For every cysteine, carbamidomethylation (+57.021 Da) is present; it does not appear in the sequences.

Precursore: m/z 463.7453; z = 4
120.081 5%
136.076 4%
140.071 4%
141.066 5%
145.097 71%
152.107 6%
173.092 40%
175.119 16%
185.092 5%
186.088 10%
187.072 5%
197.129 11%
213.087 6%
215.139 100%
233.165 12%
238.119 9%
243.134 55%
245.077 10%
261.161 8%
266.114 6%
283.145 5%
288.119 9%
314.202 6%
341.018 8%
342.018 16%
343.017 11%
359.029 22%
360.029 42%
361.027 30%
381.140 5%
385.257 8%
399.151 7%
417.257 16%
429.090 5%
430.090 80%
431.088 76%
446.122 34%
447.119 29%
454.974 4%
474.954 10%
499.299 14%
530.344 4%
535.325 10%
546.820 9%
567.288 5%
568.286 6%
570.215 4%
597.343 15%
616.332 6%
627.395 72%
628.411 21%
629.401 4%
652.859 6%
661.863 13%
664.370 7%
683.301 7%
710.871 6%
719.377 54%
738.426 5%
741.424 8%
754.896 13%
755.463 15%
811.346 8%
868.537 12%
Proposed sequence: LETADETSHLQPLNKR
Match probability: 0.99
Elemental formula: C78H130N24O28 | Intensity explained: 36% | Bonds covered: 11 of 15 | Protein: Zinc finger ZZ-type and EF-hand domain-containing protein 1 (ZZEF1, O43149)
Assignments:
y1 175.12
y3 417.26
y4 530.34
y5 627.40
y5^2+ 314.20
y7 868.54
y9^2+ 546.82
y10^2+ 597.34
y11^2+ 661.86
y12^2+ 719.38
y13^2+ 754.90
b2 243.13
y6-NH3 738.43
y11-H2O^2+ 652.86
a2 215.14
internal TAD 288.12

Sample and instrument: The sample derives from Homo sapiens. Proteins were proteolysed with trypsin. MS/MS fragmentation: HCD.